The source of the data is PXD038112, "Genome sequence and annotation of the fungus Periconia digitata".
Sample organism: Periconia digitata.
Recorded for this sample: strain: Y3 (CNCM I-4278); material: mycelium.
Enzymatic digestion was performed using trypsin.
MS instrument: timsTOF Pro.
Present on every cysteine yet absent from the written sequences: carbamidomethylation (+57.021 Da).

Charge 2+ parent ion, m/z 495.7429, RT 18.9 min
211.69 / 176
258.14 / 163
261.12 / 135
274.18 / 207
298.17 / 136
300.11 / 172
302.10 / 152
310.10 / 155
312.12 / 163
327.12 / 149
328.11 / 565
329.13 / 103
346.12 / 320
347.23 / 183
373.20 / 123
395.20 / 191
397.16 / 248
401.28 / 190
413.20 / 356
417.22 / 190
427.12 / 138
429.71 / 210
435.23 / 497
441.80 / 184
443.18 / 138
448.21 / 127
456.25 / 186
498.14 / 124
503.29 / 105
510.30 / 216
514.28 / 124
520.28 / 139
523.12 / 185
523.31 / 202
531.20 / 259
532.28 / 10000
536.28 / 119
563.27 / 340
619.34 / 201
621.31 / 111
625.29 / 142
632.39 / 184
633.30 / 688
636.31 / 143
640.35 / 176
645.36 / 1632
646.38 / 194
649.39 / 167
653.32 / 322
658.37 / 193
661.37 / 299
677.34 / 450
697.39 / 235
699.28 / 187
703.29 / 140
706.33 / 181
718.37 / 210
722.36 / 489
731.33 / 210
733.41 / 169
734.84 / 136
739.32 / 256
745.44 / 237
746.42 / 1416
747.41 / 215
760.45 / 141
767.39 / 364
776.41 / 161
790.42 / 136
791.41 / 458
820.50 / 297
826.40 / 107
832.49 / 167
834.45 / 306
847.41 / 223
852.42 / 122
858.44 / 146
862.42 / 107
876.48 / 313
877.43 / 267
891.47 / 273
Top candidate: EDTLPYPR [almost certain]
Chemical formula: C44H67N11O15
Share of listed intensity explained: 50%
Backbone bonds with an ion: 4 of 7
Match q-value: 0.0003
Organism: Periconia digitata
Precursor neutral mass: 989.471 Da
Residues the ladder does not order: E1-D2, Y6-R8
Explained peaks: 261.12 int PY, 328.11 b3-H2O, 346.12 b3, 417.22 y3-H2O, 435.23 y3, 514.28 y4-H2O, 532.28 y4, 645.36 y5, 746.42 y6